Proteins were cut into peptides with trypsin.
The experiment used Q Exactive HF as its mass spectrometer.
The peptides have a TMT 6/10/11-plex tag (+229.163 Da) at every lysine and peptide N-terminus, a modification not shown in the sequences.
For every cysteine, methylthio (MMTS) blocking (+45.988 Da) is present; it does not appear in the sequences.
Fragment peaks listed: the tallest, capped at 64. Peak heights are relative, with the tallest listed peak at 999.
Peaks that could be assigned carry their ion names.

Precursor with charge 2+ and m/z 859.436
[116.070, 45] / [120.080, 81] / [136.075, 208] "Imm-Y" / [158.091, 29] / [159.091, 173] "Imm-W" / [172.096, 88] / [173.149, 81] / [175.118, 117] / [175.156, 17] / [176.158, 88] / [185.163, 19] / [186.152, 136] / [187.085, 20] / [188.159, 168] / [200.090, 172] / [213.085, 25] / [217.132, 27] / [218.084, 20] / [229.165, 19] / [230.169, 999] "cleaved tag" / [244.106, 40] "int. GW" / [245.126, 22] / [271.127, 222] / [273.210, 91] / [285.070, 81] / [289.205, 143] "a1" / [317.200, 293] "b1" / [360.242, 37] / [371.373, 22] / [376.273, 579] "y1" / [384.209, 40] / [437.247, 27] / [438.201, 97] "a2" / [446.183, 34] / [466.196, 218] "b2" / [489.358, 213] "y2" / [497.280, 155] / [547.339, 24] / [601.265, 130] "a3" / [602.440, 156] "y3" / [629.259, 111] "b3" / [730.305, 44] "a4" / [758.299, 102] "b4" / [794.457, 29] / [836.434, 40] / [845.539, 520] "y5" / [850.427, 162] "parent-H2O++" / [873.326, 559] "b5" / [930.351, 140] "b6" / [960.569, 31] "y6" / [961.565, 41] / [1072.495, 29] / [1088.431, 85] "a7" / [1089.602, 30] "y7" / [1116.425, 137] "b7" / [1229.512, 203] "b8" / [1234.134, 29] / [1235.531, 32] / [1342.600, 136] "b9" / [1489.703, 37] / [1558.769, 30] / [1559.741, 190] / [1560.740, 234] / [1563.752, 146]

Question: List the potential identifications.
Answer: SCYEDGWLIK
Probability correct: 0.99
Runners-up: none